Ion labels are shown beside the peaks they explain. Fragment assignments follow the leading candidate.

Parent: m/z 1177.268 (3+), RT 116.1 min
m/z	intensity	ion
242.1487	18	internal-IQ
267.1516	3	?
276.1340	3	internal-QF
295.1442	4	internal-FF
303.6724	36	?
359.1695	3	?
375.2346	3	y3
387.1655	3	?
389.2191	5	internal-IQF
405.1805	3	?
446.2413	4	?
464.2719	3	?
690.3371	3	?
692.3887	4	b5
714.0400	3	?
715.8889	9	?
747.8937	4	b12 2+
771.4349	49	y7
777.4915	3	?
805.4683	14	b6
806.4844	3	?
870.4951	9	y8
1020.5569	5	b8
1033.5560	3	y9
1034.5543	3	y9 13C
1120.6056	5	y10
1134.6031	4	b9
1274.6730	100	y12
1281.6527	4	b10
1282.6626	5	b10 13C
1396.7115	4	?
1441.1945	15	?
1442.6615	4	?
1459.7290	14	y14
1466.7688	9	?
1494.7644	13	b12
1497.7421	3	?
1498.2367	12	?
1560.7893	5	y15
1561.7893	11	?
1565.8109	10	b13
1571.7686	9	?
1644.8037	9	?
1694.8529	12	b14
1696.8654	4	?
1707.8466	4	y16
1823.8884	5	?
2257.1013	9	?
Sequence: RIQFFLSQNFNVAEQFTGQPGSYVPVAETVR - 0.99
Mods: none | Monoisotopic mass: 3528.7790 Da | Cleavages seen: 17 of 30 | Protein match: ATP synthase subunit beta (atpD, P95789) | Organism: Streptococcus mutans | Neutral mass: 3528.782 Da

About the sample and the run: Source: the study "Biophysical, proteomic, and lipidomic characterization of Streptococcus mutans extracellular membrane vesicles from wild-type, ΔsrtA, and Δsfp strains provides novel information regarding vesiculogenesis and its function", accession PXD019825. organism=Streptococcus mutans serotype C. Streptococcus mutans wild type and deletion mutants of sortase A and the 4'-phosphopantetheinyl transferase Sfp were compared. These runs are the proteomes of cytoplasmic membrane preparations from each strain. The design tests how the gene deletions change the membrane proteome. Sample details: material: cytoplasmic membrane; medium: Terleckyj defined medium; genotype: wild type. Proteolysis was carried out with trypsin. The measurements were made on Q Exactive HF.